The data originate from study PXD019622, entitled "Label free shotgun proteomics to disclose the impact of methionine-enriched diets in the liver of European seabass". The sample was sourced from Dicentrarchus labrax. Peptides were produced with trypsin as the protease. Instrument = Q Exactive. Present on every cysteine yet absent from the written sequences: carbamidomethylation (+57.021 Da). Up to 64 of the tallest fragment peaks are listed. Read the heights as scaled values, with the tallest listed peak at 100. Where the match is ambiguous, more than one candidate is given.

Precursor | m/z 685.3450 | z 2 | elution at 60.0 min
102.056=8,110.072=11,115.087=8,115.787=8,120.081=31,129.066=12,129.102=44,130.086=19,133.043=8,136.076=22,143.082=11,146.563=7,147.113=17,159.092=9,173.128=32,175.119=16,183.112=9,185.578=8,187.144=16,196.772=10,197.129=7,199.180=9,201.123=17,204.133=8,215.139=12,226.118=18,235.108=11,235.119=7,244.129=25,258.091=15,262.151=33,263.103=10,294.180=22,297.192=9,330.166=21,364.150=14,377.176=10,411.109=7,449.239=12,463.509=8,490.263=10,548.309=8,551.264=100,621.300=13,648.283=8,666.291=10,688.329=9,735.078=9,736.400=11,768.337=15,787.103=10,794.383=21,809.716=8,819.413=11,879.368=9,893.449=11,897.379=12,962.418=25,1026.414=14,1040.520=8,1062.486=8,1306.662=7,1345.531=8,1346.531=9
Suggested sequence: LTDFVKDPCFK
Confidence: very high, 99%
Modified residues: only the fixed ones
Calculated monoisotopic mass: 1368.6748 Da
Precursor mass error: +0.5 ppm
Intensity explained: 42%
Species: Dicentrarchus labrax
Marked peaks:
102.056=8 "unassigned",110.072=11 "unassigned",115.087=8 "unassigned",115.787=8 "unassigned",120.081=31 "Imm-F",129.066=12 "unassigned",129.102=44 "y1-H2O",130.086=19 "y1-NH3",133.043=8 "Imm-C(cam)",136.076=22 "unassigned",143.082=11 "unassigned",146.563=7 "unassigned",147.113=17 "y1",159.092=9 "unassigned",173.128=32 "unassigned",175.119=16 "unassigned",183.112=9 "unassigned",185.578=8 "unassigned",187.144=16 "a2",196.772=10 "unassigned",197.129=7 "b2-H2O",199.180=9 "unassigned",201.123=17 "unassigned",204.133=8 "unassigned",215.139=12 "b2",226.118=18 "unassigned",235.108=11 "unassigned",235.119=7 "unassigned",244.129=25 "unassigned",258.091=15 "unassigned",262.151=33 "unassigned",263.103=10 "unassigned",294.180=22 "y2",297.192=9 "unassigned",330.166=21 "b3",364.150=14 "internal TDF",377.176=10 "unassigned",411.109=7 "unassigned",449.239=12 "unassigned",463.509=8 "unassigned",490.263=10 "internal DFVK",548.309=8 "unassigned",551.264=100 "y4",621.300=13 "unassigned",648.283=8 "y5-H2O",666.291=10 "y5",688.329=9 "unassigned",735.078=9 "unassigned",736.400=11 "unassigned",768.337=15 "unassigned",787.103=10 "unassigned",794.383=21 "y6",809.716=8 "unassigned",819.413=11 "b7",879.368=9 "unassigned",893.449=11 "y7",897.379=12 "unassigned",962.418=25 "unassigned",1026.414=14 "unassigned",1040.520=8 "y8",1062.486=8 "unassigned",1306.662=7 "unassigned",1345.531=8 "unassigned",1346.531=9 "unassigned"